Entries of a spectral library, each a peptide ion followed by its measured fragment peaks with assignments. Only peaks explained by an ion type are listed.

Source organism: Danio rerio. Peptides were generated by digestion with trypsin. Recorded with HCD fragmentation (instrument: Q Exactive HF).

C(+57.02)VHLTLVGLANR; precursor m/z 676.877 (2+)
110.072|66 "H immonium"
133.043|16 "a1+"
158.092|16 "y1-NH3+"
175.119|34 "y1+"
232.111|30 "a2+"
397.165|78 "b3+"
510.256|26 "b4+"
530.306|34 "y5+"
629.374|30 "y6+"
667.865|13 "prec-H2O++"
724.379|13 "b6+"
742.457|33 "y7+"
843.510|100 "y8+"
956.590|83 "y9+"
1093.653|34 "y10+"
Confidence in the match: almost certain

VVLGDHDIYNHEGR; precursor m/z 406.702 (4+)
110.072|53 "H immonium"
136.076|100 "Y immonium"
171.150|46 "a2+"
175.119|5 "y1+"
199.145|11 "b2+"
232.141|14 "y2+"
249.625|15 "y4++"
252.110|6 "internal NH"
310.115|6 "internal GDH"
361.185|16 "y3+"
380.845|9 "y9+++"
425.144|12 "internal GDHD"
438.195|19 "y11+++"
475.890|19 "y12+++"
498.243|13 "y4+"
502.235|4 "y8++"
562.249|4 "y9-NH3++"
570.763|12 "y9++"
612.285|12 "y5+"
648.275|8 "y11-NH3++"
656.789|19 "y11++"
775.351|15 "y6+"
888.438|9 "y7+"
1003.461|10 "y8+"
Confidence in the match: almost certain

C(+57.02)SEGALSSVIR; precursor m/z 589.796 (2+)
129.067|11 "internal GA"
133.043|37 "a1+"
157.134|23 "internal AL-CO"
158.092|7 "y1-NH3+"
175.119|36 "y1+"
185.128|12 "internal AL"
201.123|10 "internal LS"
220.075|34 "a2+"
230.061|13 "b2-H2O+"
248.072|36 "b2+"
359.102|34 "b3-H2O+"
377.113|14 "b3+"
434.137|10 "b4+"
474.306|13 "y4+"
561.338|48 "y5+"
580.789|13 "prec-H2O++"
581.293|23 "prec-NH3++"
674.420|57 "y6+"
745.453|21 "y7+"
802.481|100 "y8+"
931.523|78 "y9+"
1018.544|25 "y10+"
Confidence in the match: almost certain